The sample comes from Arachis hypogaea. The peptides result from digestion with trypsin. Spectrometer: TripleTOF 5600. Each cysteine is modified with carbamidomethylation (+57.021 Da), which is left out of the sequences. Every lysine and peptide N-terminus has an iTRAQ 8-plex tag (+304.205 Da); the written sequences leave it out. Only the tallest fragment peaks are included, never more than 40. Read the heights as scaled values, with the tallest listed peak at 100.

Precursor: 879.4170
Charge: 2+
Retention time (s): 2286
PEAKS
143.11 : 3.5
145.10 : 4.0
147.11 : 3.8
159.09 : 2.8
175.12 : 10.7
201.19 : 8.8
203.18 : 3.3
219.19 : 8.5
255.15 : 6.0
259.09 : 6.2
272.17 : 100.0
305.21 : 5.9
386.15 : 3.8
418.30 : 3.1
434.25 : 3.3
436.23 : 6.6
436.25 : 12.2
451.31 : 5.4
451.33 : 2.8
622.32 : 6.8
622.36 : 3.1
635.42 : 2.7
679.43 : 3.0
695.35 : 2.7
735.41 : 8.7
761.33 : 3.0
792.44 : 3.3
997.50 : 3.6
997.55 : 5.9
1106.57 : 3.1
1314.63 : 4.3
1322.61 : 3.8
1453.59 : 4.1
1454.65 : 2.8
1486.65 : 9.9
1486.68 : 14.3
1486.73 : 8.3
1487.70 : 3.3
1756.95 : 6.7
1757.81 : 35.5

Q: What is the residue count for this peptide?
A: 12 amino acid residues.

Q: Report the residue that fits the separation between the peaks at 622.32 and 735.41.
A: Gap: 113.09 | Match: leucine or isoleucine (L/I) | Residue mass: 113.08

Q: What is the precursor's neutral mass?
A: 1756.819 Da. Working: subtract the proton mass 1.00728 from the m/z, then multiply by 2.

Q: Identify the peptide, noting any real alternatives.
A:
1) MWIFDTTDGDPR | 99%

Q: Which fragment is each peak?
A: {"159.09": "immonium W", "175.12": "y1", "255.15": "y2-NH3", "272.17": "y2", "305.21": "intact tag", "436.25": "b1", "622.32": "b2", "735.41": "b3", "997.50": "b5", "1314.63": "b8", "1322.61": "y11", "1486.68": "b10"}

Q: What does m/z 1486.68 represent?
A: Peak m/z 1486.68 -> b10: the first 10 residues (MWIFDTTDGD), charge 1+.

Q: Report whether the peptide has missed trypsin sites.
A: Count: 0.